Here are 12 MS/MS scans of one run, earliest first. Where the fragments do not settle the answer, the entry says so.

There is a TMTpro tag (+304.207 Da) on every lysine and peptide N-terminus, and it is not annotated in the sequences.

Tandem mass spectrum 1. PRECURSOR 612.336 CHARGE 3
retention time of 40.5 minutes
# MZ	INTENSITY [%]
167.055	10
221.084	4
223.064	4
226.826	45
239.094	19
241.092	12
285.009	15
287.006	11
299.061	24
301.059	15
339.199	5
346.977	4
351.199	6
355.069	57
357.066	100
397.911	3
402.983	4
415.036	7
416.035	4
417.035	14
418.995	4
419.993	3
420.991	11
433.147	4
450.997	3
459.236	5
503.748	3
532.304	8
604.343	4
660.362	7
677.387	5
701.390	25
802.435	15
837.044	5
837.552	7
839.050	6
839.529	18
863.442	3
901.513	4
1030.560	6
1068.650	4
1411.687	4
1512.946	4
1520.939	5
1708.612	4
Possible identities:
- SRQ[Deamidated]QEVTPAGTSIR (medium, 70%)
Fragment matches: 701.390 y7 | 802.435 y8 | 660.362 b3-NH3 | 1030.560 y10 | 351.199 y7++ | 677.387 b3 | 339.199 b3++ | 459.236 b5-NH3++ | 604.343 y6 | 901.513 y9

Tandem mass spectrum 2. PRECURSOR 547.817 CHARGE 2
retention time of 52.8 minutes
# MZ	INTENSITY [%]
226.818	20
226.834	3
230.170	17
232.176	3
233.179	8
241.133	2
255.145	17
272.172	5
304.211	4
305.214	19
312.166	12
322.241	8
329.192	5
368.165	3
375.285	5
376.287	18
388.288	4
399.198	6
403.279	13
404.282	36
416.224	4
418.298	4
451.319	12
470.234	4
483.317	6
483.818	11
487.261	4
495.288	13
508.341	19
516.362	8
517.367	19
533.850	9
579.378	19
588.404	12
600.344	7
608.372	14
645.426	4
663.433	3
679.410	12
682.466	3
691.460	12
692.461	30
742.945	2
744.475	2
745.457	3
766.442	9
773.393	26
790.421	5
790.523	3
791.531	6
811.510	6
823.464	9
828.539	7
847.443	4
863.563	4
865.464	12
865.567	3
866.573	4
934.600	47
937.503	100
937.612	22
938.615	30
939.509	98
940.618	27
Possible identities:
- W[Trp->Kynurenin]LASGPR (low, 40%)
Fragment matches: 305.214 whole tag | 255.145 y2-NH3 | 608.372 b2 | 495.288 b1 | 679.410 b3 | 312.166 y3-NH3 | 766.442 b4 | 823.464 b5 | 600.344 y6 | 399.198 y4-NH3 | 329.192 y3 | 272.172 y2 | 487.261 y5 | 416.224 y4 | 470.234 y5-NH3

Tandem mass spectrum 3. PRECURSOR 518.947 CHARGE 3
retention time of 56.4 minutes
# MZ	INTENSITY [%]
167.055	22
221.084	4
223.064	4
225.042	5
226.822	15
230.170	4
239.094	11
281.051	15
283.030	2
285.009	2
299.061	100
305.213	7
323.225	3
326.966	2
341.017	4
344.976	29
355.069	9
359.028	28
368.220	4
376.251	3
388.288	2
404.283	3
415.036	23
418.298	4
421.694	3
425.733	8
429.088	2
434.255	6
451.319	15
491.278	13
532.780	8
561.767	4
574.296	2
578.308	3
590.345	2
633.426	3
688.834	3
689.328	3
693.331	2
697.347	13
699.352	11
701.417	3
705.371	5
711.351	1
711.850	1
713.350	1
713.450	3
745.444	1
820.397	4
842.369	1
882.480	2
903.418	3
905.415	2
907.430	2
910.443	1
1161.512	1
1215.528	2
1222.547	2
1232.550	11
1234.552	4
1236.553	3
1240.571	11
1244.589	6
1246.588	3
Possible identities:
- ADVDDYVK with a sodium ion in place of a proton (+21.982 Da); the site is not settled (low, 40%)
Fragment matches: 451.319 y1 | 491.278 b2 | 425.733 y4++ | 532.780 y6++ | 305.213 whole tag | 705.371 b4 | 713.450 y3 | 376.251 b1 | 590.345 b3

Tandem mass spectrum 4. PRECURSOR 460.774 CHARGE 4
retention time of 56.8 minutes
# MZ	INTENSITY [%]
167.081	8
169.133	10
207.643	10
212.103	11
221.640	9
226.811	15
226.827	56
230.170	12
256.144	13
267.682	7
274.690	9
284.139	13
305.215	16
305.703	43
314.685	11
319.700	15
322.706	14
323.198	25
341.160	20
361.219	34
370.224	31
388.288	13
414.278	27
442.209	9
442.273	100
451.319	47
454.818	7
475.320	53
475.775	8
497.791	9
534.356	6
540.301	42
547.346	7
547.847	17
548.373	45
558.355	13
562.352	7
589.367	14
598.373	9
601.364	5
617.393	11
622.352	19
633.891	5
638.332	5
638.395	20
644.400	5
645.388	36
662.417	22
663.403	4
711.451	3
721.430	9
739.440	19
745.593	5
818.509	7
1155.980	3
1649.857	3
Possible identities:
- HPVTPWGVQT[Dehydrated]K (fairly high, 90%)
Mods: dehydration on T10
Fragment matches: 442.273 b1 | 451.319 y1 | 540.301 b7++ | 645.388 y3-NH3 | 361.219 b4-H2O++ | 370.224 b4++ | 414.278 a1 | 323.198 y3-NH3++ | 662.417 y3 | 638.395 b3 | 341.160 int. PWG | 739.440 b4 | 305.215 whole tag | 319.700 b3++ | 322.706 y3-H2O++ | 256.144 int. PW-CO | 284.139 int. PW | 212.103 int. QT[Dehydrated] | 221.640 b1++ | 442.209 int. TPWG | 721.430 b4-H2O | 818.509 y5 | 267.682 y2++ | 534.356 y2 | 644.400 y3-H2O | 638.332 int. PVTPWG | 711.451 a4

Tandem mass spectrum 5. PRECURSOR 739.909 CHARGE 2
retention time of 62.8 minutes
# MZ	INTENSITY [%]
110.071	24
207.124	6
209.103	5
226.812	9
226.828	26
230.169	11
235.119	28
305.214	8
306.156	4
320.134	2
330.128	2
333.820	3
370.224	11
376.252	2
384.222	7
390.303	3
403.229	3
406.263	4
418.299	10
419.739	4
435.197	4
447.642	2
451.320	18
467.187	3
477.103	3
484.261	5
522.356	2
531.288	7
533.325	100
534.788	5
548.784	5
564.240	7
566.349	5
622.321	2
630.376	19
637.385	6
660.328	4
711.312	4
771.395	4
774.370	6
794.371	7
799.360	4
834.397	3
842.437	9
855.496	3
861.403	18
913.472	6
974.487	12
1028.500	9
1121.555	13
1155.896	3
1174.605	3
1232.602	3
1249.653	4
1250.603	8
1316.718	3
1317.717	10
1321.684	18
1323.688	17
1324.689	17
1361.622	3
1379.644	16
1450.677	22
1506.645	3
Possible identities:
- TW[Dioxidation]FAADK (low, 40%)
Fragment matches: 451.320 y1 | 842.437 b4 | 1028.500 b6 | 305.214 whole tag | 913.472 b5 | 637.385 y3 | 566.349 y2 | 771.395 b3 | 419.739 y5-NH3++ | 406.263 b1 | 855.496 y5

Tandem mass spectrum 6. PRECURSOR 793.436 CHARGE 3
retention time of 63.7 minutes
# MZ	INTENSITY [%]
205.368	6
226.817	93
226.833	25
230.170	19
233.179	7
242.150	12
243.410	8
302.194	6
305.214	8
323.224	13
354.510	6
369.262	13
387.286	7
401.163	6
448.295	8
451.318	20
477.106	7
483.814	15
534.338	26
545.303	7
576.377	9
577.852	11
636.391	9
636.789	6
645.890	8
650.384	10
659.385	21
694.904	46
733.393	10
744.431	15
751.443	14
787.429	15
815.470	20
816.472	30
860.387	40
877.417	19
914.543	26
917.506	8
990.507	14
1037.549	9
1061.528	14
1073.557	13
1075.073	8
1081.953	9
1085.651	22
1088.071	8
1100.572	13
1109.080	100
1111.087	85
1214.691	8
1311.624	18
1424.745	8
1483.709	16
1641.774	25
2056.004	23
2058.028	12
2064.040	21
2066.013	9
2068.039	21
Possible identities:
- KGTATSYAIW[Dioxidation]NLQER (fairly high, 90%)
Mods: dioxidation on W10 | From protein: Large ribosomal subunit assembly factor BipA (typA, Q6MRF0)
Fragment matches: 694.904 b8++ | 860.387 y6-NH3 | 534.338 b5++ | 1641.774 y14 | 659.385 b7++ | 877.417 y6 | 1311.624 y10 | 1483.709 y12 | 483.814 b4++ | 787.429 prec-H2O+++ | 990.507 y7 | 1061.528 y8 | 751.443 b9++ | 369.262 b1++ | 577.852 b6++ | 650.384 b7-H2O++ | 448.295 b3++ | 305.214 whole tag | 917.506 b11++ | 545.303 y4

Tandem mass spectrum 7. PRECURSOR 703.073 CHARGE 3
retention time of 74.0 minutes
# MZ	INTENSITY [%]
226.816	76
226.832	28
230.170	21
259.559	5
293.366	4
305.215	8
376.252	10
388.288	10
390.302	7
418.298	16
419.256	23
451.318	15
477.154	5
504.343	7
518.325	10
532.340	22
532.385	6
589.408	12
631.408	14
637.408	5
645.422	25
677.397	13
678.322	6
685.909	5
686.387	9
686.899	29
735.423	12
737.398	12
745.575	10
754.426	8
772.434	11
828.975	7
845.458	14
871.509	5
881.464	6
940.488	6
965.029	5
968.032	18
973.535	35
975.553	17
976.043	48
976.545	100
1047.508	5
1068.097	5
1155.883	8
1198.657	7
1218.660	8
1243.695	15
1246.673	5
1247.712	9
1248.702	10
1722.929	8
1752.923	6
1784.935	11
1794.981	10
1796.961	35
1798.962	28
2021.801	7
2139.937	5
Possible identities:
- LTTDKGEW[Trp->Kynurenin]LLYR (low, 40%)
Fragment matches: 686.899 y8++ | 418.298 b1 | 845.458 y11++ | 677.397 b7++ | 735.423 b4 | 737.398 y5-NH3 | 772.434 b8++ | 754.426 y5 | 305.215 whole tag | 390.302 a1 | 828.975 b9++ | 940.488 y7

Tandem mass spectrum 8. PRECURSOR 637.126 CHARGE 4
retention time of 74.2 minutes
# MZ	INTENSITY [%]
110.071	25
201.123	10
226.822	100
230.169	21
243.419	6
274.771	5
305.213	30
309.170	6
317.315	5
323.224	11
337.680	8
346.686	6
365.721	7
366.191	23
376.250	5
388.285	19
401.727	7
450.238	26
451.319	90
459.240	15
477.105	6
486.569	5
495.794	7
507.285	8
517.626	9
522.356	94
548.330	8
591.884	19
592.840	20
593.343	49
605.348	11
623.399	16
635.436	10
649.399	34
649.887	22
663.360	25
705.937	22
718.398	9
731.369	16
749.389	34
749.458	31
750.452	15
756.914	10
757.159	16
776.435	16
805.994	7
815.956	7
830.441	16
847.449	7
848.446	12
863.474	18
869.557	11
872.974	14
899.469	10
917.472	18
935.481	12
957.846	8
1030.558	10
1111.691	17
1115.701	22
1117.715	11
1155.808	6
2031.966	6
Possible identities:
- W[Oxidation]QGGVSLSLDKDIAK (fairly high, 90%)
Mods: oxidation on W1 | From protein: Uncharacterized protein (Bd2005, Q6MLK3)
Fragment matches: 522.356 y2 | 451.319 y1 | 749.389 b4 | 649.399 y6++ | 749.458 y8++ | 305.213 whole tag | 663.360 int. DKD | 705.937 y7++ | 591.884 y5++ | 917.472 b6-H2O | 731.369 b4-H2O | 830.441 b5-H2O | 750.452 y4 | 935.481 b6 | 848.446 b5 | 1030.558 b7-H2O | 635.436 y3 | 507.285 b1 | 805.994 y9++

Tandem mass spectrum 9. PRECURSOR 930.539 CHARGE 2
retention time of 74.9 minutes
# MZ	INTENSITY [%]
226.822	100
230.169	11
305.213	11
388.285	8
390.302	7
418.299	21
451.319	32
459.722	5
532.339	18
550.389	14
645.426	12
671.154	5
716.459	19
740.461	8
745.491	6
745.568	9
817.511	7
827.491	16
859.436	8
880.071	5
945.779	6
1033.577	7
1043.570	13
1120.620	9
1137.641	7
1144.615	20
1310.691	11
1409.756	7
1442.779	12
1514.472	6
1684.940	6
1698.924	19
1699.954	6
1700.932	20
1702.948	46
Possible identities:
- LNLATSESW[Trp->Kynurenin]VK (low, 45%)
- LNIATSESW[Trp->Kynurenin]VK (low, 45%)
The sequence fits with Ile and with Leu.
Fragment matches, taking the likeliest candidate: 451.319 y1 | 418.299 b1 | 1144.615 y7 | 716.459 b4 | 532.339 b2 | 827.491 y4 | 550.389 y2 | 1043.570 y6 | 645.426 b3 | 1442.779 y10 | 305.213 whole tag | 1310.691 b9 | 1120.620 b8 | 740.461 y3 | 1033.577 b7 | 817.511 b5 | 390.302 a1 | 1409.756 b10

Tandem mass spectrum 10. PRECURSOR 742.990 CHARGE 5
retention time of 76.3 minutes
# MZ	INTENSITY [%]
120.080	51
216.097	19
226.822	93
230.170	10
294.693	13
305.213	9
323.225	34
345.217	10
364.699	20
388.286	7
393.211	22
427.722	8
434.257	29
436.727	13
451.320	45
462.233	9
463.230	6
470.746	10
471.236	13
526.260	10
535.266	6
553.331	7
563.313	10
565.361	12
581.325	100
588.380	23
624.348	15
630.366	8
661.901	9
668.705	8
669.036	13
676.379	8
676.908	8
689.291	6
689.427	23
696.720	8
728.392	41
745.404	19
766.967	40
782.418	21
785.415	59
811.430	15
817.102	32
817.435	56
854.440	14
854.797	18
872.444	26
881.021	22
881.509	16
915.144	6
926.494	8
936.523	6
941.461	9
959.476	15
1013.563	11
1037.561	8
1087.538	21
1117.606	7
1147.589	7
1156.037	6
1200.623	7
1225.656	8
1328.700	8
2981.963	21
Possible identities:
- EFFGSSQLSQFM[Oxidation]DQTNPLSEITHKRR selected as M+3 (medium, 75%)
- EFFGSSQLSQFMDQTNPLSEITH[Oxidation]KRR selected as M+3 (very low, 10%)
- EFFGSSQLSQFMDQTNP[Oxidation]LSEITHKRR selected as M+3 (very low, 5%)
Too few site-determining ions to place the modification firmly.
From protein: DNA-directed RNA polymerase subunit beta (rpoB, Q6MJ09)
Fragment matches, taking the likeliest candidate: 581.325 b2 | 785.415 b4 | 120.080 F immonium | 728.392 b3 | 434.257 b1 | 872.444 b5 | 1087.538 b7 | 959.476 b6 | 854.440 b5-H2O | 563.313 b2-H2O | 305.213 whole tag | 941.461 b6-H2O | 1200.623 b8 | 553.331 a2

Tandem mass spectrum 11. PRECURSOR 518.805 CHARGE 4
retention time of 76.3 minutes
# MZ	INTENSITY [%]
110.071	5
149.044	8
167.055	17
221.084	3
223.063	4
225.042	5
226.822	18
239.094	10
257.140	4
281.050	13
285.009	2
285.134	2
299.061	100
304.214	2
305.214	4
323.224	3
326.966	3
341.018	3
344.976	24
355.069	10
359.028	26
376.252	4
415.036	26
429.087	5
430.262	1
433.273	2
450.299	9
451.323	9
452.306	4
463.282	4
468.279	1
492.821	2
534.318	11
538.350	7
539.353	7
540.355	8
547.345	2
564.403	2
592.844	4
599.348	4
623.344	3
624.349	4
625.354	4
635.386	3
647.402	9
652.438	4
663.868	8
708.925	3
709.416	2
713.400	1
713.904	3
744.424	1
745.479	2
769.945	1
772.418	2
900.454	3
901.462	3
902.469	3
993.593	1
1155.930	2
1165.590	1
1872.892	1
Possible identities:
- SAALVESLW[Trp->Kynurenin]AEKR (very low, 30%)
Fragment matches: 534.318 b3 | 647.402 b4 | 663.868 y8++ | 463.282 b2 | 305.214 whole tag | 599.348 y7++ | 304.214 y2++ | 713.400 y9++ | 769.945 y10++

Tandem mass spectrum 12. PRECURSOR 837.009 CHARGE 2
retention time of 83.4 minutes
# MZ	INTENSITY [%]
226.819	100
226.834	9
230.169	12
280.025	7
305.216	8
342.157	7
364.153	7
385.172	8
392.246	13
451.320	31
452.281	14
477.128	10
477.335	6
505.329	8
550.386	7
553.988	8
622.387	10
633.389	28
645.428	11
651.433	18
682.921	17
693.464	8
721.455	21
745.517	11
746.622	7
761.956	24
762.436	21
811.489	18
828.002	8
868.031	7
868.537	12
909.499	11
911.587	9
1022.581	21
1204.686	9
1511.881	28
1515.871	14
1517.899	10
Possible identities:
- SLQEFLTVK (high, 99%)
Mods: only the fixed ones | From protein: DNA-directed RNA polymerase subunit beta (rpoB, Q6MJ09)
Fragment matches: 451.320 y1 | 633.389 b3 | 1022.581 b6 | 762.436 b4 | 651.433 y3 | 392.246 b1 | 909.499 b5 | 911.587 y5 | 1204.686 b8-H2O | 305.216 whole tag | 505.329 b2 | 828.002 prec-H2O++ | 550.386 y2 | 477.335 a2

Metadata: The peptides come from proteins digested with trypsin. The mass spectrometer used for acquisition was Orbitrap Fusion Lumos.